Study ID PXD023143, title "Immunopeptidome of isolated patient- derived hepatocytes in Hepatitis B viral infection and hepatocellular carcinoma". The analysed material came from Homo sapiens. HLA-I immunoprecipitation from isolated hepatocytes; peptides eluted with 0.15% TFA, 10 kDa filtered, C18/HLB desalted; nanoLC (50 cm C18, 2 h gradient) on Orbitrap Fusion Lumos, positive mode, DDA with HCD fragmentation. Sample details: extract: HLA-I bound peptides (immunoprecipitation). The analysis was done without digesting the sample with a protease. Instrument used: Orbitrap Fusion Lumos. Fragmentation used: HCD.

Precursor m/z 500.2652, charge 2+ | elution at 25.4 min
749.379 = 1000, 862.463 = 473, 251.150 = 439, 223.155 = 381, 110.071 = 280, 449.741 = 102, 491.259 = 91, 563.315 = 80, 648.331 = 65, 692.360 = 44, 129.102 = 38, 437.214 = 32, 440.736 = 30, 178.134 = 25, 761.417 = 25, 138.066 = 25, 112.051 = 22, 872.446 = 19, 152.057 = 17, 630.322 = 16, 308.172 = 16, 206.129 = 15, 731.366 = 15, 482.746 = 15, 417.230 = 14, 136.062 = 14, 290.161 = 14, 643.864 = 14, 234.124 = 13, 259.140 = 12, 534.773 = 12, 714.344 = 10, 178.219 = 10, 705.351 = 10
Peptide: HLGESTVRT (0.99)
PTMs: none
Monoisotopic mass: 998.5145 Da
Mass error: +1.3 ppm
From protein: ATP synthase F(1) complex subunit beta, mitochondrial (ATP5F1B, P06576)
Protein's organism: Homo sapiens
Order not shown by the fragments: S5-R8
Explained peaks:
  749.379 y7
  862.463 y8
  251.150 b2
  223.155 a2
  110.071 imm H
  491.259 precursor-H2O++
  563.315 y5
  692.360 y6
  437.214 b4
  440.736 b8++
  308.172 b3
  731.366 y7-H2O
  290.161 b3-H2O
  259.140 y2-NH3